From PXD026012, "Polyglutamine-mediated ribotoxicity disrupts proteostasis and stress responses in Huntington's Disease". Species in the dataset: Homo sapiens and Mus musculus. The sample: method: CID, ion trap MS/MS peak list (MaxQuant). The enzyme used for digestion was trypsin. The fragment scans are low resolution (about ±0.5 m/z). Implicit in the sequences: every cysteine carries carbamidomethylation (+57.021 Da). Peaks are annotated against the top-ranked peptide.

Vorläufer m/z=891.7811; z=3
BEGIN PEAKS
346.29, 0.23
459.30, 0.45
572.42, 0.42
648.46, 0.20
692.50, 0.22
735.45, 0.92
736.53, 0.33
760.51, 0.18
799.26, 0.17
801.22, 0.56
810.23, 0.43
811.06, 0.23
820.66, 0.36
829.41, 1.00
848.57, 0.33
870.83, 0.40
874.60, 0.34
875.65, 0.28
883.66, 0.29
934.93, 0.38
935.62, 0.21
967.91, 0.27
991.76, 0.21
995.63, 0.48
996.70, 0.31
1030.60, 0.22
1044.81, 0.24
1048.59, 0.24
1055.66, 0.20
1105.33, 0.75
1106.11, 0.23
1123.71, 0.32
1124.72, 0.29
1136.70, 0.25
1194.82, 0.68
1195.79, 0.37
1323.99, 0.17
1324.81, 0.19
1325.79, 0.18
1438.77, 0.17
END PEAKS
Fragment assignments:
m/z 346.29: y2
m/z 692.50: y5
m/z 1123.71: y8
m/z 995.63: y16^2
m/z 991.76: b18^2
m/z 1055.66: b19^2
m/z 459.30: y3-18
m/z 1124.72: y8+i
Top candidate: TNQLAVGFSDGYLALWNMKSMK(+43.01)R (long shot); else TNQLAVGFSDGYLALWNMK(+43.01)SMKR (long shot)
Same sequence; the site is what is uncertain.
Neutral mass: 2672.321 Da